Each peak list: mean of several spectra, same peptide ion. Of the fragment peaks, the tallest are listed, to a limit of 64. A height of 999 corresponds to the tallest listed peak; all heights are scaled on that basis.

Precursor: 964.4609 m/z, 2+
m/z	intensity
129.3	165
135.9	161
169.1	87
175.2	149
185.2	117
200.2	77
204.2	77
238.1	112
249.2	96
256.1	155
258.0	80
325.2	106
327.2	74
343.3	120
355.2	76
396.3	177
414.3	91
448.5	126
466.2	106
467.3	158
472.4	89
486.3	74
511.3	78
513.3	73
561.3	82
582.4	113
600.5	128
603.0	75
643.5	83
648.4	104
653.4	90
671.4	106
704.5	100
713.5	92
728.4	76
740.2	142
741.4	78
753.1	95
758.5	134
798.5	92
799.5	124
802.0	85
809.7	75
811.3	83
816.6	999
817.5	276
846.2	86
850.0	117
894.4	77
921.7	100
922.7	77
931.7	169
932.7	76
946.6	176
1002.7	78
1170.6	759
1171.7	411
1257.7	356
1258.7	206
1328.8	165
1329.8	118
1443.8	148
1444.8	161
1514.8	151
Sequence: SPASAADASPAADPASLSWR, 99%
PTMs: none; Calculated monoisotopic mass: 1926.9072 Da
Marked peaks: y1 175.2, y3 448.5, y4 561.3, y5 648.4, y7 816.6, y8 931.7, y9 1002.7, y11 1170.6, y12 1257.7, y13 1328.8, y14 1443.8, y15 1514.8, b2 185.2, b3 256.1, b4 343.3, b5 414.3, b7 600.5, b8 671.4, b9 758.5, y7-H2O 798.5, y7-NH3 799.5, b3-H2O 238.1, b4-H2O 325.2, b5-H2O 396.3, b6-H2O 467.3, b7-H2O 582.4, b8-H2O 653.4, a8 643.5, y7+i 817.5, y8+i 932.7, y11+i 1171.7, y12+i 1258.7, y13+i 1329.8, y14+i 1444.8

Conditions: The specimen is from Zea mays. For these spectra the fragmentation method was HCD. Fragments were measured at unit resolution, so match them within 0.5 m/z.